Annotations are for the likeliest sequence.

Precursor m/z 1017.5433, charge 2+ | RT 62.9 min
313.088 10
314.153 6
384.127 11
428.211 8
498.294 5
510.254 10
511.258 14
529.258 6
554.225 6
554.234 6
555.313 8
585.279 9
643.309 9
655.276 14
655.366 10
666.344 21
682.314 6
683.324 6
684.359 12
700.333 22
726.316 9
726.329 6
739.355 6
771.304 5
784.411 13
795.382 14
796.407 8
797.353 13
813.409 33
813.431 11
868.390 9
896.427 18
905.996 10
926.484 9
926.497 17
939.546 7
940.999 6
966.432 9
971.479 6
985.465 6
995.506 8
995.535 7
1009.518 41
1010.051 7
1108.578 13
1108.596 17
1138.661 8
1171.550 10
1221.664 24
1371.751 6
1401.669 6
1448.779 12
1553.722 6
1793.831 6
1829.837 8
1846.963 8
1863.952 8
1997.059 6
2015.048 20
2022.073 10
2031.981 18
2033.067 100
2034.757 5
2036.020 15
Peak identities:
- 510.254: y4
- 666.344: y6 +GV
- 795.382: y7 +E
- 896.427: y8 +T
- 1009.518: y9 +I
- 1108.578: y10 +V
- 1221.664: y11 +L
- 1448.779: y14 +GGI
- 1863.952: y18
- 428.211: b4
- 529.258: b5 +T
- 643.309: b7 +GG
- 700.333: b8 +G
- 813.409: b9 +I
- 926.497: b10 +L
- 1138.661: b12 +VI
- 1846.963: y18-NH3
- 511.258: b5-H2O
- 682.314: b8-H2O
Match: VAQETGGGILVITEGVFGMR (0.99)
PTMs: none; Molecular formula: C89H148N24O28S; Calculated mass: 2033.0616 Da; Precursor mass error: +5.2 ppm; Explained intensity: 37%; Bonds covered: 13 of 19; Observed mass: 2033.072 Da

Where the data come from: The sample material stems from Chryseobacterium nematophagum. Conditions of this sample: material: culture supernatant (secreted proteins); time: overnight culture; extract: TCA precipitation. Digested with trypsin. Instrument | timsTOF HT.